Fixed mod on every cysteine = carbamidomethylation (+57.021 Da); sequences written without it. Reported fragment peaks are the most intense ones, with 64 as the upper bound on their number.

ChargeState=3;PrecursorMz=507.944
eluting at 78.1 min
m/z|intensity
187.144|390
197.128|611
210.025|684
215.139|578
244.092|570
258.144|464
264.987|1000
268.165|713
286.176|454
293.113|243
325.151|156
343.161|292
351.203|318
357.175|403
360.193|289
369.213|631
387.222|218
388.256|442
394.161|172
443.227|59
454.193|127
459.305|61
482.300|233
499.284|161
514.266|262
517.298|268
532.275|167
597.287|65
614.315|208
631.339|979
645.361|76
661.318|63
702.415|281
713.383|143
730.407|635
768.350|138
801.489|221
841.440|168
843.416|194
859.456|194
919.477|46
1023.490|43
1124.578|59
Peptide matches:
1. ITALTYEVNELQK - near certain, 99%
Modifications: none
Formula: C68H112N16O23
Intensity explained: 65%
Cleavages seen: 7 of 12
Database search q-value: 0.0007
Protein match: Leucine-rich repeat-containing protein DDB_G0290503 isoform X1 (LOC106569441, A0ABM3CUI0)
Observed mass: 1520.810 Da
Stretches of unproven order: I1-T2, L4-Y6, L11-K13
Marked peaks:
a2+: 187.144
b2-H2O+: 197.128
b2+: 215.139
internal NE: 244.092
y2-NH3+: 258.144
b3-H2O+: 268.165
b3+: 286.176
internal YE: 293.113
internal EVN-H2O: 325.151
internal EVN: 343.161
internal NEL: 357.175
internal TALT: 387.222
y3+: 388.256
internal TYE: 394.161
b5-H2O+: 482.300
y4-H2O+: 499.284
y4+: 517.298
y5-NH3+: 614.315
y5+: 631.339
b6-H2O+: 645.361
y6-NH3+: 713.383
y6+: 730.407
y7-H2O+: 841.440
y7+: 859.456

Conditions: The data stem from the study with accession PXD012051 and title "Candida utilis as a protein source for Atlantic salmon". Biological source: Salmo salar. Conditions of this sample: material: blood plasma. Cleaved with trypsin. Measurements were performed with Q Exactive as the instrument.